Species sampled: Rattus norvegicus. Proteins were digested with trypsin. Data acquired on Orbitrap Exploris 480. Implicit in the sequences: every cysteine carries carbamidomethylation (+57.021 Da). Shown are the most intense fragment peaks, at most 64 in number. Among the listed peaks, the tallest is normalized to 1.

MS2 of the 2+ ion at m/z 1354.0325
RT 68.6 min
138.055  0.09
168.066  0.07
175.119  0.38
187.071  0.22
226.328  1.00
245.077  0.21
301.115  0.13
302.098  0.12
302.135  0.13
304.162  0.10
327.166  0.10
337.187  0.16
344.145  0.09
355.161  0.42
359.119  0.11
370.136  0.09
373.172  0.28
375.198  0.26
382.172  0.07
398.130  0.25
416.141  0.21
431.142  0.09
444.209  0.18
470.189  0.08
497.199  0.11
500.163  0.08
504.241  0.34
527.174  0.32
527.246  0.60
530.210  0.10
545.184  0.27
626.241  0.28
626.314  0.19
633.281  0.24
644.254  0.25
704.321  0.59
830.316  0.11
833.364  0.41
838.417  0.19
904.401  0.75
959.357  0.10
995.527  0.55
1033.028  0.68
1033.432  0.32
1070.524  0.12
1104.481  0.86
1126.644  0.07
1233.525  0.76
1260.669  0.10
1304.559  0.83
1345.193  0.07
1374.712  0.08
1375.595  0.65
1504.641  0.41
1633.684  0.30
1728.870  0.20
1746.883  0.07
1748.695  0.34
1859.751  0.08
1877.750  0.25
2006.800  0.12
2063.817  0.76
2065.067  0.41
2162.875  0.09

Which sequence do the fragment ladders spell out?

For precursor m/z 1354.0325 and charge 2+: neutral mass 2706.050 Da.

The y-ion series, read from the C-terminus, with a start of 19.018 (water plus a proton):
y1 175.119: +156.101 = R
y2 304.162: +129.043 = E
y3 375.198: +71.036 = A
y4 504.241: +129.043 = E
y5 633.281: +129.040 = E
y6 704.321: +71.040 = A
y7 833.364: +129.043 = E
y8 904.401: +71.037 = A
y10 1104.481: +200.080 = a gap consistent with A + E
y11 1233.525: +129.044 = E
y12 1304.559: +71.034 = A
y13 1375.595: +71.036 = A
y14 1504.641: +129.046 = E
y15 1633.684: +129.043 = E
y16 1748.695: +115.011 = D
y17 1877.750: +129.055 = E
y18 2006.800: +129.050 = E
y19 2063.817: +57.017 = G
y20 2162.875: +99.058 = V
Mass difference, last y ion to MH+: 544.18 = an unassigned stretch

We read the b series from the N-terminus, starting from a proton (1.007):
b(n) 301.115: +300.108 = a gap consistent with H + Y, or N + W
b(n) 416.141: +115.026 = D
b(n) 545.184: +129.043 = E
b(n) 644.254: +99.070 = V
b(n) 830.316: +186.062 = a gap consistent with W, or A + D, or E + G
b(n) 959.357: +129.041 = E

These steps get as far as {300.108}DEVGEEDEEAAE{200.080}AEAEEAER, leaving the gaps open.

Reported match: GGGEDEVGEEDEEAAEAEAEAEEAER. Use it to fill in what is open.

The gap of 300.108 is GGGE, calculated 300.107.
The gap of 200.080 is AE, calculated 200.080.
The peptide's calculated mass is 2706.054 Da.

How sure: 0.99
Fragment assignments: 175.119 y1 | 304.162 y2 | 375.198 y3 | 504.241 y4 | 633.281 y5 | 704.321 y6 | 833.364 y7 | 904.401 y8 | 1104.481 y10 | 1233.525 y11 | 1304.559 y12 | 1375.595 y13 | 1504.641 y14 | 1633.684 y15 | 1748.695 y16 | 1877.750 y17 | 2006.800 y18 | 2063.817 y19 | 2162.875 y20 | 301.115 b4 | 416.141 b5 | 545.184 b6 | 644.254 b7 | 830.316 b9 | 959.357 b10 | 1859.751 y17-18 | 398.130 b5-18 | 527.174 b6-18 | 626.241 b7-18 | 187.071 GE internal | 245.077 ED internal | 302.098 GED internal | 344.145 DEV internal | 359.119 GGED internal | 431.142 GEDE internal